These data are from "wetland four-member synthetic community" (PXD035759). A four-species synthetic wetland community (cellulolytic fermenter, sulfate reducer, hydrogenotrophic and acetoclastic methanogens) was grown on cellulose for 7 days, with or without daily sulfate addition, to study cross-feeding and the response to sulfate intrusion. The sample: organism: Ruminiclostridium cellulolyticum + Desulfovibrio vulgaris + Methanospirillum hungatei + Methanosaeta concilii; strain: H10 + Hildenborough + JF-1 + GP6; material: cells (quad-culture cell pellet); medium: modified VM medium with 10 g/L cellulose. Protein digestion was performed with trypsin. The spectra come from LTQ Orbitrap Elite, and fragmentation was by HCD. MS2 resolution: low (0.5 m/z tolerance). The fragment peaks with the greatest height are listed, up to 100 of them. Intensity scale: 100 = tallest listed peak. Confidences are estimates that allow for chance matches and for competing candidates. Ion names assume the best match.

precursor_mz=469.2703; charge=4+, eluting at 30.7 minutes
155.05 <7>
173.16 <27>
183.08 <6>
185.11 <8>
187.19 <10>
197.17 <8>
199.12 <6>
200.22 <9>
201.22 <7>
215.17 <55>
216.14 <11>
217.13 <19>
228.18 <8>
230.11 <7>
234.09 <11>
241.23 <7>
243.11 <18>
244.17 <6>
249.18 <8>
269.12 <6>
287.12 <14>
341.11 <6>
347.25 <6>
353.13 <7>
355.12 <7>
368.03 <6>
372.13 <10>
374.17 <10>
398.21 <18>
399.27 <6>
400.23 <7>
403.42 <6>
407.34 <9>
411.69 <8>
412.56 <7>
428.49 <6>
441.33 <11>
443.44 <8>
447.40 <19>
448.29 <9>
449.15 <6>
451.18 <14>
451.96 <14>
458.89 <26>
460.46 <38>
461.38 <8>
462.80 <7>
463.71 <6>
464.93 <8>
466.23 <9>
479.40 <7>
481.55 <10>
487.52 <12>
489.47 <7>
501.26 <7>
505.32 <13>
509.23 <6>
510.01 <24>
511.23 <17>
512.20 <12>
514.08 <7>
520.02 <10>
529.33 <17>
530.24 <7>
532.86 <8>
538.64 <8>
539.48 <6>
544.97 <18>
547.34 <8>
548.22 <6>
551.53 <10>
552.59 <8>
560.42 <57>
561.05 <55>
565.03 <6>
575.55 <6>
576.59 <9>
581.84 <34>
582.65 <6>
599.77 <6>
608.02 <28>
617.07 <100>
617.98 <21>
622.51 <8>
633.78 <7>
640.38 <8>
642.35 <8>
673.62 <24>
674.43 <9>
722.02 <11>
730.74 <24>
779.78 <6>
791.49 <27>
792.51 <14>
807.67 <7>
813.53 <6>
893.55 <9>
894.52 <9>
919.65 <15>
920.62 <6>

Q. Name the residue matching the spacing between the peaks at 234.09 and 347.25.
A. Here the gap is 113.16, a match for leucine or isoleucine (L/I) with its residue mass of 113.08.

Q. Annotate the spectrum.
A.
234.09: y(2)
347.25: y(3)
505.32: y(5)
791.49: y(8)
919.65: y(9)
460.46: y(9)^2
510.01: y(10)^2
560.42: y(11)^2
374.17: y(11)^3
617.07: y(12)^2
673.62: y(13)^2
730.74: y(14)^2
544.97: y(16)^3
243.11: b(2)
529.33: b(5)
642.35: b(6)
217.13: y(2)-17
215.17: a(2)
464.93: parent-18^4
530.24: b(5) 13C
792.51: y(8) 13C
920.62: y(9) 13C

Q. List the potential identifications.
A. LEGDNLLTVKGTKGTLSK
Estimated confidence: 0.99
Also possible: none in contention

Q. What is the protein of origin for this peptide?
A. Large ribosomal subunit protein uL6 (rplF, B8I7Z4, Ruminiclostridium cellulolyticum), residues 19 to 36.

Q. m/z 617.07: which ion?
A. The signal at m/z 617.07 is annotated y(12)^2: the last 12 residues (LTVKGTKGTLSK), charge 2+.

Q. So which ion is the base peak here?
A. That peak, m/z 617.07, is y(12)^2: the last 12 residues (LTVKGTKGTLSK), charge 2+.